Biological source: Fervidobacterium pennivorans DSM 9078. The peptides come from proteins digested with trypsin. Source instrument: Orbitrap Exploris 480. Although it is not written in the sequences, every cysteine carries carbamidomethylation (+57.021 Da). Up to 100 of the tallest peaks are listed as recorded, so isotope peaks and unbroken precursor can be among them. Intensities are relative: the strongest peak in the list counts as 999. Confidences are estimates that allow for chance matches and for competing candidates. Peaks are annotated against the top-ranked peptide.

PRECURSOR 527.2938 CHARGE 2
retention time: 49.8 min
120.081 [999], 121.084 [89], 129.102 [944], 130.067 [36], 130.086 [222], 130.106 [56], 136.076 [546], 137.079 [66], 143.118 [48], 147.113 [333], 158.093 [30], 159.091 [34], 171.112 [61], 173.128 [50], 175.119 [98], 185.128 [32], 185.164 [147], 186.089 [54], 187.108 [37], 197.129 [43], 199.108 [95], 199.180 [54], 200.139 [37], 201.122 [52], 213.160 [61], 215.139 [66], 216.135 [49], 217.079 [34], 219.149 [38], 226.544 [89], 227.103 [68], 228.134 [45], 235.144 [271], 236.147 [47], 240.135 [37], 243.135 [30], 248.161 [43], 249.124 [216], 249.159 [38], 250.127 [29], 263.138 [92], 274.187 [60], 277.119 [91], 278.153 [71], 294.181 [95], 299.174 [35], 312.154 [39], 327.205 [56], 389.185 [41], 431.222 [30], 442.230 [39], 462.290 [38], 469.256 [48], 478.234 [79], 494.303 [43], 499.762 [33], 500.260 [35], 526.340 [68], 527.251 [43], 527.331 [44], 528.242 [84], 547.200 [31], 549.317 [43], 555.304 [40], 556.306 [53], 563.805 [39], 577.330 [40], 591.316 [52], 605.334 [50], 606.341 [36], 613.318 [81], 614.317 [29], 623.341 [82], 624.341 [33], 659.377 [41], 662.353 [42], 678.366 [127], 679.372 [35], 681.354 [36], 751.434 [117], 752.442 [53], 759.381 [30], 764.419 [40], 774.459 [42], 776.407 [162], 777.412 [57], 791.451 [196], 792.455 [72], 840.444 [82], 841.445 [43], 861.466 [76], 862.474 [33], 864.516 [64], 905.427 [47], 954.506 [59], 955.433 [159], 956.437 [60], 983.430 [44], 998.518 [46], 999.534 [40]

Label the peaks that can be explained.
  147.11 y1
  248.16 y2
  462.29 y4
  678.37 y6
  791.45 y7
  954.51 y8
  263.14 b2
  129.10 y1-H2O
  130.09 y1-NH3
  235.14 a2
  136.08 imm(Y)
  130.11 y1-H2O isotope
  137.08 imm(Y) isotope
  236.15 a2 isotope
  679.37 y6 isotope
  792.46 y7 isotope

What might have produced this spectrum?
VYITDTLTK
Confidence in the match: 99%
Also possible: n/a

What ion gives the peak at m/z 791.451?
m/z 791.451 = y7; the last 7 residues (ITDTLTK), charge 1+.